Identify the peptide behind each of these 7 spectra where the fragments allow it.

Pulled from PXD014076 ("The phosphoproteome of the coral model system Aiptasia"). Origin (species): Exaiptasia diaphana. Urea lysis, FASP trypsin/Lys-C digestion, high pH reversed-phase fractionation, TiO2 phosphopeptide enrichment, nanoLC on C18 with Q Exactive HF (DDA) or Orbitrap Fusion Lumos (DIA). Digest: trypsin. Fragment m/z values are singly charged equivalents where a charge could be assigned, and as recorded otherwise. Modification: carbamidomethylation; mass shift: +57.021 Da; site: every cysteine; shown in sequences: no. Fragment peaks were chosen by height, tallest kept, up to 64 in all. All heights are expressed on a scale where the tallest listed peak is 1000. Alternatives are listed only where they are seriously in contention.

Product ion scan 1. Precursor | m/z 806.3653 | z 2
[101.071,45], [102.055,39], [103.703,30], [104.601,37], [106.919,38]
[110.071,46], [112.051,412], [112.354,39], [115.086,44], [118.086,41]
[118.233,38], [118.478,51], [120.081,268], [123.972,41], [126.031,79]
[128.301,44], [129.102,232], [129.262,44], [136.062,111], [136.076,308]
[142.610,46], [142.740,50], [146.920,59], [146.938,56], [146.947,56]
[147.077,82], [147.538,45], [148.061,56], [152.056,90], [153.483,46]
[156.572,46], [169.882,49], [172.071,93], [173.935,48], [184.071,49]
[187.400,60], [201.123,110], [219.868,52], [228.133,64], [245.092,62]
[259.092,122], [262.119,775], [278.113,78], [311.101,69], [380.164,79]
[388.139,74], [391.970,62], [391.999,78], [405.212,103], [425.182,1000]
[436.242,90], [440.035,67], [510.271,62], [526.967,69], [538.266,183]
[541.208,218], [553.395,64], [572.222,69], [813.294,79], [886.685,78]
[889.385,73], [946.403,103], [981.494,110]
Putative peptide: FNYLQGPQM(ox)NNGNV 0.55; FNYLQGP(ox)QMNNGNV 0.20; something unlisted 0.25
Too few site-determining ions to place the modification firmly.
Neutral mass: 1610.716 Da
Fragment assignments (best match): 101.071 [Q immonium]; 118.086 [y1]; 120.081 [F immonium]; 136.076 [Y immonium]; 172.071 [internal-NG]; 245.092 [b2-NH3]; 262.119 [b2]; 278.113 [internal-NY]; 405.212 [internal-YLQ]; 425.182 [b3]; 510.271 [a4]; 538.266 [b4]; 889.385 [y8]; 946.403 [y9]

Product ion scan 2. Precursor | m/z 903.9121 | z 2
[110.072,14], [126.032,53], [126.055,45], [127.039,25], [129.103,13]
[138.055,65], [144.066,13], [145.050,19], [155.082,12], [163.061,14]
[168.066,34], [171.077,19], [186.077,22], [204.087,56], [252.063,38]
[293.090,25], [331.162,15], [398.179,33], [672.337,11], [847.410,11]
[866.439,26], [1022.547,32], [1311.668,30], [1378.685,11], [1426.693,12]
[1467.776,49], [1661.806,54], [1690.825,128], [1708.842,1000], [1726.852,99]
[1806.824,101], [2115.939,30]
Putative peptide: RGS(ph)DTSTRPPPPFPGAS 0.90
Modifications: phosphorylation on S3 | Theoretical neutral mass: 1805.8098 Da | Neutral mass: 1805.810 Da | Termini: one end was not made by the enzyme | Order not fixed by the main ion series: R1-S3, T5-T7, P11-F13, P14-S17
Fragment assignments: 331.162 [y4]; 398.179 [b4-H3PO4]; 672.337 [y7]; 866.439 [y9]; 1022.547 [y10]; 1311.668 [y13]; 1378.685 [b13-H3PO4]; 1426.693 [y14]; 1806.824 [precursor]

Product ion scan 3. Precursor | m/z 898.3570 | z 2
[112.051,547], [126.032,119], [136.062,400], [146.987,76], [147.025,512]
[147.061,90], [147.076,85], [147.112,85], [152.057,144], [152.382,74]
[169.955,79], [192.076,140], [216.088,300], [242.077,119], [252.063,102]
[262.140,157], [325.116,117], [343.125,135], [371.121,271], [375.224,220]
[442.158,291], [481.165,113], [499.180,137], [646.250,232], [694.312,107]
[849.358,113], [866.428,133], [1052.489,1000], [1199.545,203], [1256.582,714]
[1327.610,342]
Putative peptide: DS(ph)GEAGFGENYDVIDK 0.99
Modifications: phosphorylation on S2 | Theoretical neutral mass: 1794.6986 Da | Neutral mass: 1794.699 Da | Termini: one end was not made by the enzyme | Order not fixed by the main ion series: D1-E4, G8-E9, N10-V13
Fragment assignments: 147.112 [y1]; 242.077 [b3-H3PO4]; 262.140 [y2]; 371.121 [b4-H3PO4]; 375.224 [y3]; 442.158 [b5-H3PO4]; 499.180 [b6-H3PO4]; 646.250 [b7-H3PO4]; 849.358 [precursor-H3PO4 2+]; 866.428 [y7]; 1052.489 [y9]; 1199.545 [y10]; 1256.582 [y11]; 1327.610 [y12]

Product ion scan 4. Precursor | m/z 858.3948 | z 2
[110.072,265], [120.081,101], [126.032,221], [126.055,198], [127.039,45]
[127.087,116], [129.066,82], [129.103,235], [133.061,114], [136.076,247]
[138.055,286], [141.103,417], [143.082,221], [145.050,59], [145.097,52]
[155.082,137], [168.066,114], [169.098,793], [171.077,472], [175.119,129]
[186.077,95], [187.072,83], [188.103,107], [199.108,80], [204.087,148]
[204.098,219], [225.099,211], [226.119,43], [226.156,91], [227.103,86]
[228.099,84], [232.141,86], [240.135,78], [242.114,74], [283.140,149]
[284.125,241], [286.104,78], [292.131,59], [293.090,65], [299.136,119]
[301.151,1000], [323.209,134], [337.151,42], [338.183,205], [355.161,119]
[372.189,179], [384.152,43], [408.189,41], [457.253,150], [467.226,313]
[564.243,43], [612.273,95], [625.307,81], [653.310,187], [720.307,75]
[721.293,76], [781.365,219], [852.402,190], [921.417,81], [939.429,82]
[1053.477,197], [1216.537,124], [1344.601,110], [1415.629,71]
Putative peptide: SHLEWQASGGYQAPAN 0.99
Modifications: none | Theoretical neutral mass: 1714.7699 Da | Neutral mass: 1714.775 Da | Termini: one end was not made by the enzyme | Order not fixed by the main ion series: S1-H2
Fragment assignments: 110.072 [H immonium]; 133.061 [y1]; 136.076 [Y immonium]; 141.103 [internal-AP-CO]; 169.098 [internal-AP]; 187.072 [y2-NH3]; 204.098 [y2]; 225.099 [b2]; 240.135 [internal-APA]; 283.140 [y3-H2O]; 284.125 [y3-NH3]; 292.131 [internal-YQ]; 301.151 [y3]; 338.183 [b3]; 355.161 [y4-NH3]; 372.189 [y4]; 467.226 [b4]; 625.307 [a5]; 653.310 [b5]; 781.365 [b6]; 852.402 [b7]; 921.417 [b8-H2O]; 939.429 [b8]; 1053.477 [b10]; 1216.537 [b11]; 1344.601 [b12]; 1415.629 [b13]

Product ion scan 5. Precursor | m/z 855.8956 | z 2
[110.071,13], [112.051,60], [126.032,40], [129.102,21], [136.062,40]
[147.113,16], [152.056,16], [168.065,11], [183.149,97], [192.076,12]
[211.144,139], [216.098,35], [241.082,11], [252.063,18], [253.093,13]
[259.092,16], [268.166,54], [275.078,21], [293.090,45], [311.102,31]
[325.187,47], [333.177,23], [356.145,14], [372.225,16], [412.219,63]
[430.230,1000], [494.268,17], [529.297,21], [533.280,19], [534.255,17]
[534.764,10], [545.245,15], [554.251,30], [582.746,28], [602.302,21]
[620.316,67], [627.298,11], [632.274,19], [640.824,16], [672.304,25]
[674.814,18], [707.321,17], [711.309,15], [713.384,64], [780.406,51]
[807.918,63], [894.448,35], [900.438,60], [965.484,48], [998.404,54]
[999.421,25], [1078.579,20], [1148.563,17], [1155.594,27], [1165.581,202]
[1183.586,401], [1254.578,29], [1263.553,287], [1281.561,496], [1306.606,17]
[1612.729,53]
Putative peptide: LGPQHSPS(ph)NPSVPLGGS 0.80; LGPQHS(ph)PSNPSVPLGGS 0.05
Too few site-determining ions to place the modification firmly.
Neutral mass: 1709.777 Da
Fragment assignments (best match): 110.071 [H immonium]; 183.149 [internal-PL-CO]; 211.144 [internal-PL]; 268.166 [b3]; 325.187 [internal-PLGG]; 333.177 [y4]; 412.219 [y5-H2O]; 430.230 [y5]; 529.297 [y6]; 533.280 [b5]; 582.746 [b11-H2O 2+]; 602.302 [b6-H2O]; 620.316 [b6]; 632.274 [b12-H2O 2+]; 640.824 [b13-H3PO4 2+]; 713.384 [y8]; 900.438 [b9-H3PO4]; 998.404 [b9]; 1183.586 [b12-H3PO4]; 1263.553 [b12-H2O]; 1281.561 [b12]

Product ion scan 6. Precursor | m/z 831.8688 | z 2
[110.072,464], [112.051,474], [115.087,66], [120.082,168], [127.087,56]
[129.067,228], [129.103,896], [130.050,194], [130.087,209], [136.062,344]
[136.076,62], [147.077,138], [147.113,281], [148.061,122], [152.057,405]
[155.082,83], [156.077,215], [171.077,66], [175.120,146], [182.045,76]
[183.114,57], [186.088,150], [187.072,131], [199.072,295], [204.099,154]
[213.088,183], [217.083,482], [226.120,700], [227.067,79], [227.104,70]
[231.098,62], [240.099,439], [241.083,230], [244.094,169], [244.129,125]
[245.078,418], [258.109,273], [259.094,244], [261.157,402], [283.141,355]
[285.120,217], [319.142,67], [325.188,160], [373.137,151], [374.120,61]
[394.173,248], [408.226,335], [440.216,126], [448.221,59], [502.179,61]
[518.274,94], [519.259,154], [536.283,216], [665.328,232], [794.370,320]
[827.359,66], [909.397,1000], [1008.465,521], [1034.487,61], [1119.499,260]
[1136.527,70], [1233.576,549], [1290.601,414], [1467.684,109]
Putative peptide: N(deam)EQGPQVDEEQFNK 0.85; NEQ(deam)GPQVDEEQFNK 0.15
Too few site-determining ions to place the modification firmly.
Modifications: deamidation on N1 | Theoretical neutral mass: 1661.7169 Da | Neutral mass: 1661.723 Da | Order not fixed by the main ion series: N1-E2
Fragment assignments (best match): 120.082 [F immonium]; 127.087 [internal-GP-CO]; 129.103 [y1-H2O]; 130.087 [y1-NH3]; 147.113 [y1]; 155.082 [internal-GP]; 186.088 [internal-QG]; 217.083 [a2]; 226.120 [internal-PQ]; 227.067 [b2-H2O]; 231.098 [internal-EE-CO]; 240.099 [internal-EQ-H2O]; 241.083 [internal-EE-H2O]; 244.129 [y2-NH3]; 245.078 [b2]; 258.109 [internal-EQ]; 259.094 [internal-EE]; 261.157 [y2]; 283.141 [internal-QGP]; 325.188 [internal-PQV]; 373.137 [b3]; 374.120 [internal-DEE]; 408.226 [y3]; 440.216 [internal-PQVD]; 502.179 [internal-DEEQ]; 518.274 [y4-H2O]; 519.259 [y4-NH3]; 536.283 [y4]; 665.328 [y5]; 794.370 [y6]; 909.397 [y7]; 1008.465 [y8]; 1119.499 [y9-NH3]; 1136.527 [y9]; 1233.576 [y10]; 1290.601 [y11]

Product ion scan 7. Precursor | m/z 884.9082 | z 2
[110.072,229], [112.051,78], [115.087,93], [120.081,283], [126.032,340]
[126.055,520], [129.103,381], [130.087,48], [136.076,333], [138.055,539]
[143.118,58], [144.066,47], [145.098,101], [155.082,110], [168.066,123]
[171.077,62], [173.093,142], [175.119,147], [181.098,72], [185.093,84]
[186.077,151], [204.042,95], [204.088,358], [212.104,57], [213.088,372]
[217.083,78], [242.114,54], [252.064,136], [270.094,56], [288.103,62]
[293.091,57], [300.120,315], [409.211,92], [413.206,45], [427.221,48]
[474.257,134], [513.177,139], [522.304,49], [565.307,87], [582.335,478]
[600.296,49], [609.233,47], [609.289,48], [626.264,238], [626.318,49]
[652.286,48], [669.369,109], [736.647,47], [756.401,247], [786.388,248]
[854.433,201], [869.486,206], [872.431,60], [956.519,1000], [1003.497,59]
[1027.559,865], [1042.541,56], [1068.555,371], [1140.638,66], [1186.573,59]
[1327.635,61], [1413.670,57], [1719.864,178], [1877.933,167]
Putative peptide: S(ph)SMENLASLSSPPNVR 0.60; SS(ph)MENLASLSSPPNVR 0.30
Too few site-determining ions to place the modification firmly.
Neutral mass: 1767.802 Da
Fragment assignments (best match): 175.119 [y1]; 288.103 [b3-H3PO4]; 565.307 [y5-NH3]; 582.335 [y5]; 669.369 [y6]; 756.401 [y7]; 869.486 [y8]; 956.519 [y9]; 1027.559 [y10]; 1140.638 [y11]